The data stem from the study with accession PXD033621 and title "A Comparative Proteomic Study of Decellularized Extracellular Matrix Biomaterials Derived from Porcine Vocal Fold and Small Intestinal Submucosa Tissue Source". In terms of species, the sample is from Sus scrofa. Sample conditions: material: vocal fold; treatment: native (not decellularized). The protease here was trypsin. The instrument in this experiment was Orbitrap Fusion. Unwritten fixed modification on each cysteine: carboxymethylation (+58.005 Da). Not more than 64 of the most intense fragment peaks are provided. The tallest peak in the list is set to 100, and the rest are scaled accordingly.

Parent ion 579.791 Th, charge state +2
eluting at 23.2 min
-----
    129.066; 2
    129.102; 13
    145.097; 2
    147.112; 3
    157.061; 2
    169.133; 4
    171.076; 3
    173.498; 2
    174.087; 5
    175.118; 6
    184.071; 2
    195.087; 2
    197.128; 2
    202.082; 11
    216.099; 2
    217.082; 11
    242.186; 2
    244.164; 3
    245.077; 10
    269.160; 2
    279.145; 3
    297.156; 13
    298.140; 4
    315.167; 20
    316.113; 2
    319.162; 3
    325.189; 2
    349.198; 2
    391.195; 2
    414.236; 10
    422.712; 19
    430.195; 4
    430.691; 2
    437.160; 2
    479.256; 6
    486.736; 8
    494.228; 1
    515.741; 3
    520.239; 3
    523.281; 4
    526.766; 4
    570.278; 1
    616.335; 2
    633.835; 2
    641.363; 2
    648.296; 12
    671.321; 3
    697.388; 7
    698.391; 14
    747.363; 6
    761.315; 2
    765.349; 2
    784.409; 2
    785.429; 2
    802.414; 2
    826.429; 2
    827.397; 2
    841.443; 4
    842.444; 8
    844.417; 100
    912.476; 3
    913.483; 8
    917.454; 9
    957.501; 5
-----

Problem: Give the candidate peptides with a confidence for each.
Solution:
1. NSLPVQETDR	99%

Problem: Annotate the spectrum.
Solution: 169.133 (internal PV-CO) | 174.087 (a2) | 175.118 (y1) | 184.071 (b2-H2O) | 197.128 (internal PV) | 202.082 (b2) | 217.082 (internal TD) | 297.156 (b3-H2O) | 298.140 (b3-NH3) | 315.167 (b3) | 325.189 (internal PVQ) | 391.195 (y3) | 422.712 (y7 2+) | 479.256 (y8 2+) | 520.239 (y4) | 648.296 (y5) | 747.363 (y6) | 827.397 (y7-NH3) | 844.417 (y7) | 957.501 (y8)